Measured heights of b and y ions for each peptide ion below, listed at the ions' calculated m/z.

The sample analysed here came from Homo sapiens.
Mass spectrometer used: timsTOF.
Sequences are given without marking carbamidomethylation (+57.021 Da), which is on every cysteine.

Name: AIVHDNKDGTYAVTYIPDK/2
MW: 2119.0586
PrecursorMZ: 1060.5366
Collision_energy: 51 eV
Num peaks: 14
359.193 799 y3
421.256 949 b4
472.277 674 y4
536.283 462 b5
650.326 787 b6
736.388 999 y6
778.421 774 b7
835.456 575 y7
893.448 112 b8
906.493 699 y8
1051.517 961 b10
1342.652 225 y12
1384.686 524 b13
1485.733 325 b14

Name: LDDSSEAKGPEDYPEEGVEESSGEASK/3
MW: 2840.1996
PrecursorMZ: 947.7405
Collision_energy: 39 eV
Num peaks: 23
305.182 376 y3
491.246 270 y5
647.252 247 b6
665.310 292 y7
704.299 415 b13++
717.815 999 y14++
718.289 359 b7
752.826 443 b14++
794.353 443 y8
799.347 595 y15++
846.384 208 b8
881.868 342 b16++
923.395 146 y9
959.913 292 b18++
969.908 387 y18++
998.419 584 y19++
1022.464 180 y10
1024.434 404 b19++
1079.485 146 y11
1129.501 51 b11
1244.528 275 b12
1407.591 354 b13
1434.623 517 y14

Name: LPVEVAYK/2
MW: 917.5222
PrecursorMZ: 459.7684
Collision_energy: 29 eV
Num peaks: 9
310.176 94 y2
381.213 248 y3
439.255 589 b4
480.282 341 y4
538.324 802 b5
609.324 982 y5
609.361 615 b6
708.393 777 y6
805.445 999 y7

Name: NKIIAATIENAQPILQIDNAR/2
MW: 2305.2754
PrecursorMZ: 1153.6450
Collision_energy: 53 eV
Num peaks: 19
356.229 605 b3
360.199 447 y3
469.313 622 b4
475.226 350 y4
540.350 368 b5
588.310 438 y5
611.388 79 b6
712.435 859 b7
716.369 999 y6
825.519 430 b8
829.453 412 y7
954.562 579 b9
1039.589 202 y9
1139.642 464 b11
1167.648 368 y10
1238.685 394 y11
1267.700 175 b12
1477.837 350 b14
1481.771 88 y13

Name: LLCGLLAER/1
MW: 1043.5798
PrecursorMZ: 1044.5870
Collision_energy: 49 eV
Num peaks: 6
387.206 210 b3
444.228 204 b4
557.312 165 b5
670.396 999 b6
741.433 375 b7
818.419 57 y7

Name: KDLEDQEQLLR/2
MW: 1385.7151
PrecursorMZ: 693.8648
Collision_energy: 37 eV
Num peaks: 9
357.213 583 b3
529.346 749 y4
601.283 490 b5
658.388 240 y5
786.447 990 y6
901.474 240 y7
1030.516 999 y8
1143.600 537 y9
1258.627 564 y10

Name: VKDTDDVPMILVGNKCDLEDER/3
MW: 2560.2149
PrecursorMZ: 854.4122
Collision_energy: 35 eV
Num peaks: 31
228.171 382 b2
304.162 118 y2
343.198 304 b3
444.245 460 b4
557.776 578 b10++
559.272 666 b5
589.759 823 y9++
618.270 852 y10++
661.315 715 y5
667.804 637 y11++
674.299 783 b6
773.368 999 b7
776.342 803 y6
893.447 823 b16++
894.935 578 y15++
936.373 774 y7
944.469 754 y16++
1001.461 392 b9
1001.982 803 y17++
1072.024 744 b19++
1110.020 529 y19++
1114.545 118 b10
1129.538 696 b20++
1167.533 783 y20++
1178.511 470 y9
1227.629 264 b11
1235.532 264 y10
1334.600 696 y11
1447.685 108 y12
1560.769 323 y13
1625.857 872 b15

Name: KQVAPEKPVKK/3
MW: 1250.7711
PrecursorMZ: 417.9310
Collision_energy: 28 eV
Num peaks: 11
275.208 690 y2
374.276 682 y3
413.263 739 y7++
427.266 682 b4
471.329 999 y4
524.319 512 b5
599.424 650 y5
653.362 463 b6
728.466 422 y6
825.519 569 y7
896.556 487 y8

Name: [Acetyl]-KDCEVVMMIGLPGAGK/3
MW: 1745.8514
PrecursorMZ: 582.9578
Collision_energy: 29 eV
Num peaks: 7
429.246 639 y5
542.330 473 y6
599.351 999 y7
712.435 754 y8
731.367 622 y14++
843.476 526 y9
904.390 438 b7

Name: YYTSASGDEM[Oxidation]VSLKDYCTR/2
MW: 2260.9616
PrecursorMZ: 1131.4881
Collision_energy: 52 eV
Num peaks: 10
327.134 541 b2
515.214 211 b4
586.251 706 b5
599.261 522 y4
673.283 367 b6
714.288 999 y5
845.331 376 b8
955.467 403 y7
1220.478 513 b11
1663.716 431 b15

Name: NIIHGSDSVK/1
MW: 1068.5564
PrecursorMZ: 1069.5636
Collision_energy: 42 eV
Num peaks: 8
535.299 451 b5
592.294 376 y6
622.331 859 b6
729.353 559 y7
737.358 687 b7
824.390 687 b8
842.437 999 y8
923.458 290 b9

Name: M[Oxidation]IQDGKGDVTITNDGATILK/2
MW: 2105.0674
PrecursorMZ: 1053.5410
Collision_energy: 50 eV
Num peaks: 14
260.197 268 y2
373.281 883 y3
504.212 277 b4
545.366 910 y5
602.387 740 y6
861.377 178 b8
932.505 999 y9
960.445 660 b9
1061.493 241 b10
1174.577 464 b11
1275.625 616 b12
1360.732 473 y13
1417.753 348 y14
1504.695 98 b14

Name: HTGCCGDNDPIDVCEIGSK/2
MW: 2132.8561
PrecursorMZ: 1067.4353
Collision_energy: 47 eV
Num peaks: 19
239.114 589 b2
291.166 789 y3
404.250 673 y4
456.166 641 b4
533.293 494 y5
616.197 526 b5
693.324 810 y6
788.245 946 b7
792.392 831 y7
902.288 505 b8
907.419 852 y8
1017.315 999 b9
1020.503 284 y9
1117.556 442 y10
1227.452 126 b11
1232.583 536 y11
1342.479 757 b12
1346.626 610 y12
1518.674 263 y14